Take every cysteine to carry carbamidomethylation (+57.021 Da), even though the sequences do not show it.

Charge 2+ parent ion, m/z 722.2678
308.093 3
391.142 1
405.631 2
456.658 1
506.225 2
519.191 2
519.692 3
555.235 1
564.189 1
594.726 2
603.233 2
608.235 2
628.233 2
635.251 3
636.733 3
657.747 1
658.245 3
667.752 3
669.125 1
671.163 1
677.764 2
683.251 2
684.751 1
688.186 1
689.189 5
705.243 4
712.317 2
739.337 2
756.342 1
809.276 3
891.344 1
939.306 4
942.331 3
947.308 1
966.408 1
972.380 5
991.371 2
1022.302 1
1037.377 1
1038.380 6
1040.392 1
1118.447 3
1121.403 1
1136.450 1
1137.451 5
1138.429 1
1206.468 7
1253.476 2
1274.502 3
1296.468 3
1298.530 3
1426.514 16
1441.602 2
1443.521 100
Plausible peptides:
1) GDGNEGLIEVVCE, carrying an iron(III) ion in place of three protons (+52.911 Da) at an undetermined site, 0.40
2) something unlisted, 0.60
Fragment ions: 308.093: y2; 506.225: y4; 688.186: y5; 739.337: b8-NH3; 756.342: b8; 1037.377: b10; 1118.447: b11-H2O; 1136.450: b11; 1253.476: y11-H2O; 1296.468: b12; 1443.521: prec

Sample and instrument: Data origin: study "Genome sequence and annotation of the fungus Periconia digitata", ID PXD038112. Derived from Periconia digitata. Recorded for this sample: strain: Y3 (CNCM I-4278); material: mycelium. Digestion: trypsin. The data come from timsTOF Pro.